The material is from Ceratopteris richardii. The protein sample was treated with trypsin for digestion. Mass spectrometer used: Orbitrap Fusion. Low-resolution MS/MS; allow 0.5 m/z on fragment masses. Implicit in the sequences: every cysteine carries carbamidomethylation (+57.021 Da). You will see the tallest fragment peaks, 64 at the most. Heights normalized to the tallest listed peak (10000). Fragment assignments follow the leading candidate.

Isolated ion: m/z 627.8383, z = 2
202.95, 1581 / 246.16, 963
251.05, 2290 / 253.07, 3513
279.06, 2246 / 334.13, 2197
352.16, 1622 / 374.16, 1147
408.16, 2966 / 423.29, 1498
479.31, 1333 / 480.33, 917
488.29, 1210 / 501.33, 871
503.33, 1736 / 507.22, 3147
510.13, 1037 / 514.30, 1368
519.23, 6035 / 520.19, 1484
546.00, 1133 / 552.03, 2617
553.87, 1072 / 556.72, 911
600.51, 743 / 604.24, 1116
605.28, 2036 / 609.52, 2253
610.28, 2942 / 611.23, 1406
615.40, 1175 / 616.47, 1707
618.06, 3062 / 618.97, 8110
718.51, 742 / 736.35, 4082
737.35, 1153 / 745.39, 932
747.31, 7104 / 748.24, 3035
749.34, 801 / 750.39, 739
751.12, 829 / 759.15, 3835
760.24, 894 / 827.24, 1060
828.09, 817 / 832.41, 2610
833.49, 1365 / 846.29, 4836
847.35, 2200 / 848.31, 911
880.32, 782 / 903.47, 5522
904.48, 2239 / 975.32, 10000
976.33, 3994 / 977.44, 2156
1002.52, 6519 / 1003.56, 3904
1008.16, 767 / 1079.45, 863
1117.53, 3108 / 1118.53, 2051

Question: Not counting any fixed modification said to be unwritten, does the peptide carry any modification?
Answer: Modifications to report: none.

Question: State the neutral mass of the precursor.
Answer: 1253.662 Da, obtained as 2 × (m/z − 1.00728).

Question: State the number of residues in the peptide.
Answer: 12 residues long.

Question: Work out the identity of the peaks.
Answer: 519.23 y(5), 745.39 y(7), 832.41 y(8), 903.47 y(9), 1002.52 y(10), 1117.53 y(11), 253.07 b(2), 352.16 b(3), 423.29 b(4), 510.13 b(5), 736.35 b(7), 334.13 b(3)-H2O, 605.28 b(6)-H2O, 718.51 b(7)-H2O, 618.97 prec-H2O 2+, 520.19 y(5) 13C, 737.35 b(7) 13C, 904.48 y(9) 13C, 1003.56 y(10) 13C, 1118.53 y(11) 13C

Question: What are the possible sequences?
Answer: HDVASLLPSSTK, probability 99%